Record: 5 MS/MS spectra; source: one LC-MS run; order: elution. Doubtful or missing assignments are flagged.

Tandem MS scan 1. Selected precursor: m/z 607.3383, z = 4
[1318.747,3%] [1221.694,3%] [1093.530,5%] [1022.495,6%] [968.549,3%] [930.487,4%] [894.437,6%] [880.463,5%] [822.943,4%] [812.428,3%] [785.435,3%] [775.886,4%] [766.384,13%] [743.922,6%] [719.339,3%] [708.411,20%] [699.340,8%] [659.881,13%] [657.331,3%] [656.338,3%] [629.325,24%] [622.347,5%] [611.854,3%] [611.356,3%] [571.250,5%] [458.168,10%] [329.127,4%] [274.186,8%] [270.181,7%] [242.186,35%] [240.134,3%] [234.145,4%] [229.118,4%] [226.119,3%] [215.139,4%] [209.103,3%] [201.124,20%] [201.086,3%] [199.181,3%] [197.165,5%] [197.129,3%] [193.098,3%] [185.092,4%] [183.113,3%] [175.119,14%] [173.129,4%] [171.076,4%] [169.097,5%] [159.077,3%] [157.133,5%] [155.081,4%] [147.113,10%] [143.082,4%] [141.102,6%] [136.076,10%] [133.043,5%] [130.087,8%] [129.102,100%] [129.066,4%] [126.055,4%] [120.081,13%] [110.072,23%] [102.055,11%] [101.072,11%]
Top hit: KLPAC[+57.0215]EIQAPPPRPPKNQGLSK
Posterior probability: 0.90
Theoretical neutral mass: 2425.3264 Da; Protein match: Protein THEMIS2 (THEMIS2, Q5TEJ8); Protein positions: 541-562; Order taken from the database: K1-L2, P3-E6, P12-R13, P14-L20
Peak identities:
[1318.747,3%] [y12] [1221.694,3%] [y11] [1093.530,5%] [none] [1022.495,6%] [none] [968.549,3%] [y9] [930.487,4%] [none] [894.437,6%] [none] [880.463,5%] [none] [822.943,4%] [none] [812.428,3%] [b7] [785.435,3%] [none] [775.886,4%] [none] [766.384,13%] [none] [743.922,6%] [y14++] [719.339,3%] [none] [708.411,20%] [y13++] [699.340,8%] [b6] [659.881,13%] [y12++] [657.331,3%] [none] [656.338,3%] [none] [629.325,24%] [y6-NH3] [622.347,5%] [none] [611.854,3%] [y11++ iso1] [611.356,3%] [y11++] [571.250,5%] [int PAC[+57.0215]EI] [458.168,10%] [int PAC[+57.0215]E] [329.127,4%] [int PAC[+57.0215]] [274.186,8%] [none] [270.181,7%] [none] [242.186,35%] [b2] [240.134,3%] [none] [234.145,4%] [y2] [229.118,4%] [none] [226.119,3%] [none] [215.139,4%] [none] [209.103,3%] [none] [201.124,20%] [none] [201.086,3%] [none] [199.181,3%] [none] [197.165,5%] [none] [197.129,3%] [b4-NH3++] [193.098,3%] [none] [185.092,4%] [none] [183.113,3%] [none] [175.119,14%] [none] [173.129,4%] [none] [171.076,4%] [none] [169.097,5%] [none] [159.077,3%] [none] [157.133,5%] [none] [155.081,4%] [none] [147.113,10%] [y1] [143.082,4%] [none] [141.102,6%] [none] [136.076,10%] [none] [133.043,5%] [imm(C(cam))] [130.087,8%] [y1-NH3] [129.102,100%] [y1-H2O] [129.066,4%] [none] [126.055,4%] [none] [120.081,13%] [none] [110.072,23%] [none] [102.055,11%] [imm(E)] [101.072,11%] [imm(Q)]

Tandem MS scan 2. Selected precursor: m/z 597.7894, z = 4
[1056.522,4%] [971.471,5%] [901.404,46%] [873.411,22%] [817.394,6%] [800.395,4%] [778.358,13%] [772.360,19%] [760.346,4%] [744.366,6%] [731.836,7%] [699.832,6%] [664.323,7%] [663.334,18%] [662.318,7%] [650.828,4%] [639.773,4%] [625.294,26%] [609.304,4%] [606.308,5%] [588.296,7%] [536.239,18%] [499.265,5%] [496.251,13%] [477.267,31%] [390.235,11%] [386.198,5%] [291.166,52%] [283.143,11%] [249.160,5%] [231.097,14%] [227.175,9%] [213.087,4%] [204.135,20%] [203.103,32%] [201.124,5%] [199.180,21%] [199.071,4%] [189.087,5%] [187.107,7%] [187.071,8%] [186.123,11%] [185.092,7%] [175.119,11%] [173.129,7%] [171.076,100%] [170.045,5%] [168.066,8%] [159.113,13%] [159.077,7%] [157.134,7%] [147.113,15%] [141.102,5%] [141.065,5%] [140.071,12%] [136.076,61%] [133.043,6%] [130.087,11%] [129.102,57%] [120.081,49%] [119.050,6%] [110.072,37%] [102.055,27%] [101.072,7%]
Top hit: TEDGKVEKHYLFYDGESVSGK
Posterior probability: 0.99
Theoretical neutral mass: 2387.1281 Da; Protein match: Vacuolar protein sorting-associated protein 26A (VPS26A, O75436); Protein positions: 31-51; Order taken from the database: T1-E2, D3-L11, F12-Y13
Peak identities:
[1056.522,4%] [none] [971.471,5%] [none] [901.404,46%] [none] [873.411,22%] [none] [817.394,6%] [none] [800.395,4%] [none] [778.358,13%] [y8] [772.360,19%] [none] [760.346,4%] [y8-H2O] [744.366,6%] [none] [731.836,7%] [none] [699.832,6%] [none] [664.323,7%] [none] [663.334,18%] [y7] [662.318,7%] [none] [650.828,4%] [b11++] [639.773,4%] [none] [625.294,26%] [none] [609.304,4%] [none] [606.308,5%] [y6] [588.296,7%] [y6-H2O] [536.239,18%] [y10-NH3++] [499.265,5%] [none] [496.251,13%] [none] [477.267,31%] [y5] [390.235,11%] [y4] [386.198,5%] [none] [291.166,52%] [y3] [283.143,11%] [none] [249.160,5%] [none] [231.097,14%] [b2] [227.175,9%] [none] [213.087,4%] [b2-H2O] [204.135,20%] [y2] [203.103,32%] [a2] [201.124,5%] [none] [199.180,21%] [none] [199.071,4%] [none] [189.087,5%] [none] [187.107,7%] [y2-NH3] [187.071,8%] [int GE] [186.123,11%] [y2-H2O] [185.092,7%] [none] [175.119,11%] [none] [173.129,7%] [none] [171.076,100%] [none] [170.045,5%] [none] [168.066,8%] [none] [159.113,13%] [none] [159.077,7%] [int GE-CO] [157.134,7%] [none] [147.113,15%] [y1] [141.102,5%] [none] [141.065,5%] [none] [140.071,12%] [none] [136.076,61%] [imm(Y)] [133.043,6%] [none] [130.087,11%] [y1-NH3] [129.102,57%] [y1-H2O] [120.081,49%] [imm(F)] [119.050,6%] [none] [110.072,37%] [imm(H)] [102.055,27%] [imm(E)] [101.072,7%] [none]

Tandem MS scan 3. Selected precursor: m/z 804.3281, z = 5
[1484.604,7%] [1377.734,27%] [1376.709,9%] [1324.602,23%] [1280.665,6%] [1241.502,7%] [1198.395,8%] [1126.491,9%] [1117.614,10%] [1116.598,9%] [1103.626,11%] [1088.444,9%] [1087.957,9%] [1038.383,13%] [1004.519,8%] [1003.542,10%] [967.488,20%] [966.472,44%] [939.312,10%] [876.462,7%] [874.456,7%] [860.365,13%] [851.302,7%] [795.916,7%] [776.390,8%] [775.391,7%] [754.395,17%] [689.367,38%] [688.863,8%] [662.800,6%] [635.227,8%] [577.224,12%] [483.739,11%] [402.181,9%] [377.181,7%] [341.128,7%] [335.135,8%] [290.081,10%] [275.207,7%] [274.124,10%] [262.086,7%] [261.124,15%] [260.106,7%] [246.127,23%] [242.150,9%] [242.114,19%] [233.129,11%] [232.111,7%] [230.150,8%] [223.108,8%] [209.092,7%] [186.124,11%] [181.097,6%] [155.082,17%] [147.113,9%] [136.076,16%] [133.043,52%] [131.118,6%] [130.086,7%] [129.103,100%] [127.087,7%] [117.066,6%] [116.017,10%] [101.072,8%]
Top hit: GKC[+57.0215]EC[+57.0215]GSC[+57.0215]VC[+57.0215]IQPGSYGDTC[+57.0215]EKC[+57.0215]PTC[+57.0215]PDAC[+57.0215]TFKK
Posterior probability: 0.90
Theoretical neutral mass: 4016.6058 Da; Protein match: Integrin beta-3 (ITGB3, P05106); Protein positions: 605-638; Order taken from the database: G1-K2, C3-C5, G6-C8, I11-Q12, G14-Y16, G17-C23, P24-T25, P27-D28, A29-F32
Peak identities:
[1484.604,7%] [none] [1377.734,27%] [none] [1376.709,9%] [none] [1324.602,23%] [y11] [1280.665,6%] [none] [1241.502,7%] [y21++] [1198.395,8%] [b10] [1126.491,9%] [y9] [1117.614,10%] [none] [1116.598,9%] [none] [1103.626,11%] [none] [1088.444,9%] [none] [1087.957,9%] [y18++] [1038.383,13%] [b9] [1004.519,8%] [none] [1003.542,10%] [none] [967.488,20%] [none] [966.472,44%] [y8] [939.312,10%] [b8] [876.462,7%] [none] [874.456,7%] [none] [860.365,13%] [y22+++] [851.302,7%] [none] [795.916,7%] [none] [776.390,8%] [none] [775.391,7%] [none] [754.395,17%] [y6] [689.367,38%] [none] [688.863,8%] [none] [662.800,6%] [y11++] [635.227,8%] [b5] [577.224,12%] [int PGSYGD] [483.739,11%] [y8++] [402.181,9%] [int C[+57.0215]IQ] [377.181,7%] [none] [341.128,7%] [none] [335.135,8%] [none] [290.081,10%] [none] [275.207,7%] [y2] [274.124,10%] [none] [262.086,7%] [none] [261.124,15%] [none] [260.106,7%] [none] [246.127,23%] [none] [242.150,9%] [none] [242.114,19%] [int PGS] [233.129,11%] [none] [232.111,7%] [none] [230.150,8%] [none] [223.108,8%] [none] [209.092,7%] [none] [186.124,11%] [b2] [181.097,6%] [none] [155.082,17%] [none] [147.113,9%] [y1] [136.076,16%] [imm(Y)] [133.043,52%] [imm(C(cam))] [131.118,6%] [none] [130.086,7%] [y1-NH3] [129.103,100%] [y1-H2O] [127.087,7%] [none] [117.066,6%] [none] [116.017,10%] [none] [101.072,8%] [imm(Q)]

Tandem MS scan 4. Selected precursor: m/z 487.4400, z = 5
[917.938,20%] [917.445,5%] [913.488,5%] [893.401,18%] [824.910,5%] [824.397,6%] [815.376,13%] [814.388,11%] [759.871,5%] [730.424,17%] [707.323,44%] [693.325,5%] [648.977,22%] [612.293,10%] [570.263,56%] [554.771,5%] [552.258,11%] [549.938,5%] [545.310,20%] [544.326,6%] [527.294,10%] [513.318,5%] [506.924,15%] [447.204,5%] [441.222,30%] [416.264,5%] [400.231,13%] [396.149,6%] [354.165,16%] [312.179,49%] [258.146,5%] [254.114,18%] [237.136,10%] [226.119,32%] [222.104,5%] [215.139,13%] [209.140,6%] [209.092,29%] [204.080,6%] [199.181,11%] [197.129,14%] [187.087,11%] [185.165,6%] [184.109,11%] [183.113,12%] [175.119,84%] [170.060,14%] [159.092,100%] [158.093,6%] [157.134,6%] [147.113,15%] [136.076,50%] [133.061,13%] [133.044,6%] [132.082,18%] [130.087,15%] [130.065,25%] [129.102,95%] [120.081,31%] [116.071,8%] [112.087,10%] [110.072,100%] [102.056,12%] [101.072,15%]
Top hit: LN[+0.9840]KDQWEERIQVWHEEHR
Posterior probability: 0.70
Also possible: LNKDQ[+0.9840]WEERIQVWHEEHR [0.20]
The site of the modification is ambiguous.
Protein match: Moesin (MSN, P26038); Protein positions: 163-180
Peak identities, assuming the first:
[917.938,20%] [none] [917.445,5%] [y13++] [913.488,5%] [none] [893.401,18%] [y6] [824.910,5%] [none] [824.397,6%] [y12++] [815.376,13%] [none] [814.388,11%] [none] [759.871,5%] [none] [730.424,17%] [none] [707.323,44%] [y5] [693.325,5%] [none] [648.977,22%] [none] [612.293,10%] [none] [570.263,56%] [y4] [554.771,5%] [none] [552.258,11%] [y4-H2O] [549.938,5%] [y12+++] [545.310,20%] [none] [544.326,6%] [none] [527.294,10%] [int ERIQ] [513.318,5%] [none] [506.924,15%] [y11+++] [447.204,5%] [y6++] [441.222,30%] [y3] [416.264,5%] [none] [400.231,13%] [none] [396.149,6%] [int HEE] [354.165,16%] [y5++] [312.179,49%] [y2] [258.146,5%] [none] [254.114,18%] [none] [237.136,10%] [none] [226.119,32%] [none] [222.104,5%] [none] [215.139,13%] [none] [209.140,6%] [none] [209.092,29%] [none] [204.080,6%] [none] [199.181,11%] [none] [197.129,14%] [none] [187.087,11%] [none] [185.165,6%] [none] [184.109,11%] [none] [183.113,12%] [none] [175.119,84%] [y1] [170.060,14%] [none] [159.092,100%] [imm(W)] [158.093,6%] [y1-NH3] [157.134,6%] [none] [147.113,15%] [none] [136.076,50%] [none] [133.061,13%] [none] [133.044,6%] [none] [132.082,18%] [none] [130.087,15%] [none] [130.065,25%] [none] [129.102,95%] [none] [120.081,31%] [none] [116.071,8%] [none] [112.087,10%] [imm(R-NH3)] [110.072,100%] [imm(H)] [102.056,12%] [imm(E)] [101.072,15%] [imm(Q)]

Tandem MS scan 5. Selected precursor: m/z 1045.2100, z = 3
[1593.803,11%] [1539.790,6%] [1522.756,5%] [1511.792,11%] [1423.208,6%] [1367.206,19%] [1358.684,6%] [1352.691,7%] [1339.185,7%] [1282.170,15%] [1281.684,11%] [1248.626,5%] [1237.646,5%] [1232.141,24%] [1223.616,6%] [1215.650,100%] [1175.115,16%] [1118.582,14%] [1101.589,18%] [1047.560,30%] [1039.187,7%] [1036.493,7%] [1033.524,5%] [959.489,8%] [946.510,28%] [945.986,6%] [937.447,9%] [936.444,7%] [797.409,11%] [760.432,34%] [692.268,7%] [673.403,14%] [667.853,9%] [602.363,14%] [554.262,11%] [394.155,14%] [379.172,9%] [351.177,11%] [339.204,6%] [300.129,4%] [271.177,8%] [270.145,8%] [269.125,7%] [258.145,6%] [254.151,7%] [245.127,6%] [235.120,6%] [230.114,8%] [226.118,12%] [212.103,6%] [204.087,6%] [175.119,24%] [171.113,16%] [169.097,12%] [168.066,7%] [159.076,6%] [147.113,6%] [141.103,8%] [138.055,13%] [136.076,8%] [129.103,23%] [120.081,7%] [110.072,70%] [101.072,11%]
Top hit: IGTQGNVNFGGRPQLPGSHPATWSAGGIISR picked at isotope +1
Posterior probability: 0.90
Theoretical neutral mass: 3131.6013 Da; Protein match: Tyrosine-protein kinase SYK (SYK, P43405); Protein positions: 262-292; Order taken from the database: I1-G2, T3-Q4, G5-N6, G10-L15, P16-S18, G26-S30
Peak identities:
[1593.803,11%] [y16] [1539.790,6%] [b15] [1522.756,5%] [b15-NH3] [1511.792,11%] [none] [1423.208,6%] [none] [1367.206,19%] [y27++] [1358.684,6%] [y27-NH3++] [1352.691,7%] [y13] [1339.185,7%] [none] [1282.170,15%] [none] [1281.684,11%] [y25++] [1248.626,5%] [none] [1237.646,5%] [none] [1232.141,24%] [y24++] [1223.616,6%] [y24-NH3++] [1215.650,100%] [y12] [1175.115,16%] [y23++] [1118.582,14%] [y11] [1101.589,18%] [y22++] [1047.560,30%] [y10] [1039.187,7%] [precursor-NH3+++] [1036.493,7%] [none] [1033.524,5%] [none] [959.489,8%] [b19++] [946.510,28%] [y9] [945.986,6%] [none] [937.447,9%] [none] [936.444,7%] [none] [797.409,11%] [y16++] [760.432,34%] [y8] [692.268,7%] [none] [673.403,14%] [y7] [667.853,9%] [y13-H2O++] [602.363,14%] [y6] [554.262,11%] [b6-NH3] [394.155,14%] [none] [379.172,9%] [int PGSH] [351.177,11%] [none] [339.204,6%] [int PQL] [300.129,4%] [int QGN] [271.177,8%] [none] [270.145,8%] [int PAT] [269.125,7%] [none] [258.145,6%] [none] [254.151,7%] [b3-H2O] [245.127,6%] [y2-NH3] [235.120,6%] [int HP] [230.114,8%] [int TQ] [226.118,12%] [int PQ] [212.103,6%] [int TQ-H2O] [204.087,6%] [none] [175.119,24%] [y1] [171.113,16%] [b2] [169.097,12%] [int PA] [168.066,7%] [none] [159.076,6%] [int GT] [147.113,6%] [none] [141.103,8%] [int PA-CO] [138.055,13%] [none] [136.076,8%] [none] [129.103,23%] [none] [120.081,7%] [imm(F)] [110.072,70%] [imm(H)] [101.072,11%] [imm(Q)]

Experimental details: This one is from Homo sapiens. PBMCs cultured untreated; cytoplasmic protein fraction isolated, digested and analysed by LC-MS/MS on a Q Exactive high-resolution mass spectrometer. Sample details: material: peripheral blood mononuclear cells; treatment: untreated control; extract: cytoplasmic proteins; method: LC-MS/MS, Q Exactive. Proteins were proteolysed with trypsin. Dissociation method: HCD.